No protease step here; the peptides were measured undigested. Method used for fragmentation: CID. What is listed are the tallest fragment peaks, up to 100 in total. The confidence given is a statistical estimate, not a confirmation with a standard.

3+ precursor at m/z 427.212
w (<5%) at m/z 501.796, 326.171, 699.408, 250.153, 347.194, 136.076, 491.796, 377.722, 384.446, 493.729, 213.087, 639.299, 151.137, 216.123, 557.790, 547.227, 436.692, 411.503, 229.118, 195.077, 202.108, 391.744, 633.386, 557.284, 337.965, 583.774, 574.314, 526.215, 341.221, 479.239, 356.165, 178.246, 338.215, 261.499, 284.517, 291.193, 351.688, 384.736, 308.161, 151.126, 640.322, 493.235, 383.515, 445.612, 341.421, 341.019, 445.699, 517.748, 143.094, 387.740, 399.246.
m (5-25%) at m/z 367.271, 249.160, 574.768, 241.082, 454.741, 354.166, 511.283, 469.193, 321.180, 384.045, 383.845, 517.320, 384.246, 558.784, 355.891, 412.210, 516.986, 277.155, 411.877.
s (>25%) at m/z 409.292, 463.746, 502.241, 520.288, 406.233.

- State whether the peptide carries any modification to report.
  Negative.

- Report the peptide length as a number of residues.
  The peptide is 9 residues long.

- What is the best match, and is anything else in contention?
  YIWDRHYNI (0.99)

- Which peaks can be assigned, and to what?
  y5(2+) 351.688, y7(2+) 502.241, y8(2+) 558.784, b2 277.155, b7(2+) 517.748, b8(2+) 574.768, y2-NH3 229.118, y7-H2O(2+) 493.235, y7-NH3(2+) 493.729, a2 249.160, immonium Y 136.076